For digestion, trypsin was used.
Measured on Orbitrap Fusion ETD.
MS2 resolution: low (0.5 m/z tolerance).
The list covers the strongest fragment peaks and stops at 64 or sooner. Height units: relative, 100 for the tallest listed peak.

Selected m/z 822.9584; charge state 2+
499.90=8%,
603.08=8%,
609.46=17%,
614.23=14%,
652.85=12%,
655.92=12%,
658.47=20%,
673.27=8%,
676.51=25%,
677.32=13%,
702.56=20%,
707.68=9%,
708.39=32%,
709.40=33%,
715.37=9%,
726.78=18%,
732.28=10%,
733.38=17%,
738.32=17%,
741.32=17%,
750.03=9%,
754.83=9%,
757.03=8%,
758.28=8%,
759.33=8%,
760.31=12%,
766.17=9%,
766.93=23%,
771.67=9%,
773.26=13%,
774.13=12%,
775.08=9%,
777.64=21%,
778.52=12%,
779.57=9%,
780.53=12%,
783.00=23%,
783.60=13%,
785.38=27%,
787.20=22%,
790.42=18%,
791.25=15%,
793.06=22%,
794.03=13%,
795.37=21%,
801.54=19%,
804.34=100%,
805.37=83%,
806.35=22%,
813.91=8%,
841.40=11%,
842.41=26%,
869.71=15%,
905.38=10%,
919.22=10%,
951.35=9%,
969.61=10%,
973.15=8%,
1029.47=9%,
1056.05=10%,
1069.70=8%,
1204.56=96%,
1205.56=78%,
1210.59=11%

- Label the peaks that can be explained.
  676.51: y6, 804.34: y7 +K, 1204.56: y11, 603.08: y11 2+, 702.56: y13 2+ +AK, 841.40: b8, 969.61: b9 +K, 1210.59: b12 +PGS, 708.39: b7-H2O, 709.40: b7-NH3, 813.91: p-H2O 2+, 677.32: y6 isotope, 1205.56: y11 isotope

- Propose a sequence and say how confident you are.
  IKAKPTSDKPGSPYR
Match confidence: 99%

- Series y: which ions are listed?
  y6, y7, y11 and y13.